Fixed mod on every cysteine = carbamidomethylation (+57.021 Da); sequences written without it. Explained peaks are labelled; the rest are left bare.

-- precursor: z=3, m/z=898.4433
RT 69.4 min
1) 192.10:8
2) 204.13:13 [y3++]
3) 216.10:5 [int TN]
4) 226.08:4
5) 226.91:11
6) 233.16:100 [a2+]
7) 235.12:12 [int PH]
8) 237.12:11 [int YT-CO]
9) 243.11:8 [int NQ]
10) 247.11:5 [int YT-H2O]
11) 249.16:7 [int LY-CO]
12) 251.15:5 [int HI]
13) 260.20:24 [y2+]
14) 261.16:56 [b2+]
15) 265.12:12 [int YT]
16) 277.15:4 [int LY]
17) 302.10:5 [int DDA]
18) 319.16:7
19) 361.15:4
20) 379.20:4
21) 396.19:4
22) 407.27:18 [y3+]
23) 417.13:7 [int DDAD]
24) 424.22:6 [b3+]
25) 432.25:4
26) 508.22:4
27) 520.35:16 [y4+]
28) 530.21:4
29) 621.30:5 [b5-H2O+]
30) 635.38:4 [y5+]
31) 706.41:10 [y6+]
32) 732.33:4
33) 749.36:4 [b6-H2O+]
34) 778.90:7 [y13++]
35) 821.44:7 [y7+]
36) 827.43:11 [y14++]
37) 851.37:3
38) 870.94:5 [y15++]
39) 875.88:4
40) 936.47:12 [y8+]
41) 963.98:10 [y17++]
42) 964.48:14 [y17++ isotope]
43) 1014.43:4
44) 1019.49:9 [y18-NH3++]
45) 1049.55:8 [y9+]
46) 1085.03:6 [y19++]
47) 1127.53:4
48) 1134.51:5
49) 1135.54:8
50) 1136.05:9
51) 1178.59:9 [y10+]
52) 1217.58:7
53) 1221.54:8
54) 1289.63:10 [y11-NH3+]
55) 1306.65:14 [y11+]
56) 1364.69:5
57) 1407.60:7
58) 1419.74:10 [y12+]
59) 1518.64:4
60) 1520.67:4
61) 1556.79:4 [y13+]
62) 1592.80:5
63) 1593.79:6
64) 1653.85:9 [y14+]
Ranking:
1. FLYTNQGESPHIQEIDDADLFIK	0.99
Modifications: none
Chemical formula: C122H181N29O40
Calculated monoisotopic mass: 2692.3021 Da
Mass error: +2.2 ppm
Share of listed intensity explained: 77%
Cleavages seen: 18 of 22
Protein match: Myosin heavy chain V (MyoV, Q9U487)
Protein positions: 285-307
Precursor neutral mass: 2692.308 Da
Stretches of unproven order: F1-L2, N5-Q6, G7-E8, I22-K23

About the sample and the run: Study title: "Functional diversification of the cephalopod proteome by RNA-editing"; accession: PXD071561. Source species: Doryteuthis pealeii. The study examines how extensive ADAR-mediated RNA editing in the squid Doryteuthis pealeii diversifies its proteome. Recoded peptides were measured by quantitative proteomics, together with acetylation, ADP-ribosylation and ubiquitin enrichments and matching abundance runs, to assess effects on protein stability, localization, modifications and activity. The proteins had been digested by trypsin. Run on Orbitrap Exploris 480, fragmented with HCD.